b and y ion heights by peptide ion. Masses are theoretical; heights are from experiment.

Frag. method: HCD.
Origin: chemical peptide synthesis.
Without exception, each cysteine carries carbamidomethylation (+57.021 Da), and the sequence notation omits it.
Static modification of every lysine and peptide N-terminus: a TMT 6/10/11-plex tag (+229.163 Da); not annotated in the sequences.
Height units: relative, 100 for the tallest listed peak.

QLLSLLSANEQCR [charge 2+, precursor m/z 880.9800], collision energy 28
175.119 <33> "y_1"
335.150 <8> "y_2"
358.229 <100> "b_1"
463.208 <38> "y_3"
471.313 <85> "b_2"
584.397 <85> "b_3"
592.251 <6> "y_4"
671.429 <43> "b_4"
706.294 <15> "y_5"
777.331 <21> "y_6"
784.513 <43> "b_5"
864.363 <60> "y_7"
897.597 <61> "b_6"
977.447 <34> "y_8"
984.629 <13> "b_7"
1055.666 <6> "b_8"
1090.531 <21> "y_9"
1169.709 <7> "b_9"
1177.563 <40> "y_10"
1290.647 <31> "y_11"
1298.752 <10> "b_10"
1403.731 <28> "y_12"
1426.810 <5> "b_11"
1586.841 <4> "b_12"

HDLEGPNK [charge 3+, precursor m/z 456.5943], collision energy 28
184.118 <5> "b_1++"
241.632 <18> "b_2++"
294.189 <100> "y_3++"
298.174 <26> "b_3++"
322.700 <60> "y_4++"
362.695 <39> "b_4++"
367.229 <6> "b_1"
376.276 <36> "y_1"
387.221 <6> "y_5++"
391.206 <46> "b_5++"
439.732 <4> "b_6++"
482.256 <42> "b_2"
490.319 <39> "y_2"
587.371 <31> "y_3"
595.340 <29> "b_3"
644.393 <39> "y_4"
724.383 <66> "b_4"
773.435 <7> "y_5"
781.404 <43> "b_5"

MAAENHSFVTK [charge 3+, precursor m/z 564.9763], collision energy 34
361.211 <7> "b_1"
376.276 <28> "y_1"
432.248 <6> "b_2"
442.218 <50> "b_6++"
474.279 <7> "y_6++"
477.323 <91> "y_2"
485.734 <65> "b_7++"
503.285 <12> "b_3"
531.301 <3> "y_7++"
576.392 <64> "y_3"
608.803 <7> "b_9++"
631.341 <3> "y_9++"
632.328 <36> "b_4"
723.460 <73> "y_4"
746.370 <100> "b_5"
810.492 <56> "y_5"
883.429 <3> "b_6"
947.551 <2> "y_6"

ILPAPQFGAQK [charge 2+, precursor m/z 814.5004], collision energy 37
343.254 <100> "b_1"
376.276 <20> "y_1"
456.338 <81> "b_2"
502.790 <13> "y_7++"
504.334 <16> "y_2"
538.309 <1> "y_8++"
553.391 <7> "b_3"
575.371 <9> "y_3"
586.835 <3> "y_9++"
624.428 <22> "b_4"
632.393 <24> "y_4"
643.377 <4> "y_10++"
779.461 <24> "y_5"
849.540 <3> "b_6"
907.520 <4> "y_6"
996.608 <2> "b_7"
1004.573 <53> "y_7"
1053.629 <1> "b_8"
1075.610 <9> "y_8"
1124.667 <2> "b_9"
1172.662 <45> "y_9"
1252.725 <1> "b_10"
1285.747 <11> "y_10"

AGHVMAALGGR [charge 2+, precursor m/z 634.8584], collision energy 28
175.119 <29> "y_1"
289.162 <20> "y_3"
301.207 <63> "b_1"
358.229 <33> "b_2"
363.202 <19> "b_5++"
398.720 <51> "b_6++"
402.246 <12> "y_4"
434.239 <100> "b_7++"
456.248 <11> "y_9++"
473.283 <12> "y_5"
484.758 <6> "y_10++"
490.781 <22> "b_8++"
495.288 <56> "b_3"
519.292 <19> "b_9++"
544.320 <24> "y_6"
547.803 <6> "b_10++"
594.356 <46> "b_4"
675.361 <50> "y_7"
725.397 <27> "b_5"
774.429 <51> "y_8"
796.434 <19> "b_6"
867.471 <30> "b_7"
911.488 <20> "y_9"
968.509 <55> "y_10"
980.555 <19> "b_8"
1094.598 <19> "b_10"

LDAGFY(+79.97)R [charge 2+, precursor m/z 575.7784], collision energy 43
175.119 <63> "y_1"
343.254 <20> "b_1"
418.149 <9> "y_2"
458.281 <66> "b_2"
529.318 <20> "b_3"
565.217 <4> "y_3"
586.340 <70> "b_4"
622.238 <16> "y_4"
693.276 <100> "y_5"
733.408 <31> "b_5"
808.303 <17> "y_6"

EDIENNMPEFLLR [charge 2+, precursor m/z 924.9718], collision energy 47
175.119 <49> "y_1"
288.203 <8> "y_2"
359.213 <27> "b_1"
401.287 <5> "y_3"
474.240 <100> "b_2"
548.355 <15> "y_4"
587.324 <19> "b_3"
716.366 <21> "b_4"
774.451 <6> "y_6"
830.409 <22> "b_5"
905.491 <2> "y_7"
944.452 <19> "b_6"
1019.534 <2> "y_8"
1075.493 <4> "b_7"
1133.577 <2> "y_9"
1375.704 <2> "y_11"

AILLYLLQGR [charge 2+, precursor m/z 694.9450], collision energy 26
175.119 <23> "y_1"
232.140 <11> "y_2"
301.207 <76> "b_1"
360.199 <14> "y_3"
414.291 <76> "b_2"
473.283 <15> "y_4"
527.375 <63> "b_3"
586.367 <15> "y_5"
640.460 <61> "b_4"
749.430 <58> "y_6"
803.523 <55> "b_5"
862.515 <61> "y_7"
916.607 <74> "b_6"
975.599 <100> "y_8"
1029.691 <49> "b_7"
1088.683 <66> "y_9"
1157.750 <17> "b_8"
1214.771 <16> "b_9"

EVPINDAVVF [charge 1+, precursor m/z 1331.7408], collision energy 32
359.213 <56> "b_1"
458.281 <100> "b_2"
555.334 <14> "b_3"
668.418 <22> "b_4"
782.461 <12> "b_5"
874.467 <4> "y_8"
897.488 <65> "b_6"
968.525 <50> "b_7"
973.535 <1> "y_9"
1067.593 <47> "b_8"
1166.662 <21> "b_9"